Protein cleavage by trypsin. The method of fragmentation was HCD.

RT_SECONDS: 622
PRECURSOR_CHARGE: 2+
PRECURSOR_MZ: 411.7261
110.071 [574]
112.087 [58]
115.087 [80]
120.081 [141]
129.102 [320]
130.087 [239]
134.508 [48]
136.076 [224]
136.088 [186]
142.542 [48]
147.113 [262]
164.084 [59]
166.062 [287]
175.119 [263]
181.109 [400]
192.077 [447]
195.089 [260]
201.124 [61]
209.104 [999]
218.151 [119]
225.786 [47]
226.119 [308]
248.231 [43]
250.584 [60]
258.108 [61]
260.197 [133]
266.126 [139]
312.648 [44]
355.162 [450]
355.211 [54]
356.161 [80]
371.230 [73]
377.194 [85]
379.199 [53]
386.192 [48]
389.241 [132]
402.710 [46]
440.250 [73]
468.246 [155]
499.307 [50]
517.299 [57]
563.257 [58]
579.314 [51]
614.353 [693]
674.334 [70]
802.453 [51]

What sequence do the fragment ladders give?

The precursor at m/z 411.7261, charge 2+, has a neutral mass of 821.438 Da.

y series read C-terminus first; origin at water plus a proton (19.018):
y1 147.113: +128.095 = K
y2 260.197: +113.084 = L/I
y3 389.241: +129.044 = E
y4 517.299: +128.058 = Q
y5 614.353: +97.054 = P
From the last y ion to the intact peptide (MH+): 208.09 = a gap, perhaps A + H

b ladder, read from the N-terminal end, beginning with a proton (1.007):
b2 209.104: +208.097 = a gap, perhaps A + H
b? 563.257: +354.153 = a gap (residues unknown)
What is left from the last b ion to MH+ less water: 241.18 = a gap, perhaps K + L/I

Partial sequence: [208.097]PQELK. Any L could be I.

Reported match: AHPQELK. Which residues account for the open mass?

Gap 208.097 -> AH (208.096)
Peptide mass: 821.440 Da (calculated).

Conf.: 0.99
Ion assignments: 147.113 y1, 260.197 y2, 389.241 y3, 517.299 y4, 614.353 y5, 209.104 b2, 563.257 b5, 129.102 y1-H2O, 130.087 y1-NH3, 371.230 y3-H2O, 181.109 a2, 226.119 internal PQ, 258.108 internal QE, 355.162 internal PQE, 468.246 internal PQEL, 110.071 imm H